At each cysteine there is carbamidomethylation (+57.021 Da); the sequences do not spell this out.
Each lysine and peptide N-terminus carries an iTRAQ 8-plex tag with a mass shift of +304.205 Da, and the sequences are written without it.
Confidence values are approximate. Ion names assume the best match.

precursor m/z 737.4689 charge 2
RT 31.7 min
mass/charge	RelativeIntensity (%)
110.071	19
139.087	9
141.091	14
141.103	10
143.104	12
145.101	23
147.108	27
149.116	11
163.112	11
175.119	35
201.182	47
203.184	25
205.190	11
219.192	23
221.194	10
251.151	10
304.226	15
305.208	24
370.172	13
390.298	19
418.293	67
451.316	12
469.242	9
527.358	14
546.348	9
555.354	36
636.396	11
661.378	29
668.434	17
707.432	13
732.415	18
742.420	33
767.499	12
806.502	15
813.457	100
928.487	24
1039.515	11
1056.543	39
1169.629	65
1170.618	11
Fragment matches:
451.316 → y1 +K
636.396 → y3 +GQ
707.432 → y4 +A
806.502 → y5 +V
418.293 → b1 +L
555.354 → b2 +H
668.434 → b3 +I
767.499 → b4 +V
390.298 → a1
527.358 → a2
110.071 → immonium H
Sequence: LHIVAGQK
Confidence in the match: 99%
Mods: only the fixed ones; Theoretical neutral mass: 1472.9289 Da; Precursor mass error: -3.8 ppm; Cleavages seen: 6 of 7; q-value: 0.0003; Order taken from the database: G6-Q7
Another precursor seems to contribute: LQDAPSGQVVR [z=2] - y1 175.119, b3 661.378, b4 732.415, y7 742.420, y8 813.457, y9 928.487, y10 1056.543

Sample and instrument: Sample: Capra hircus. Sample details: strain: Anhui white goat; material: ovary; itraq mix: prepubertal and pubertal ovaries. For digestion, trypsin was used. Spectra from Q Exactive HF.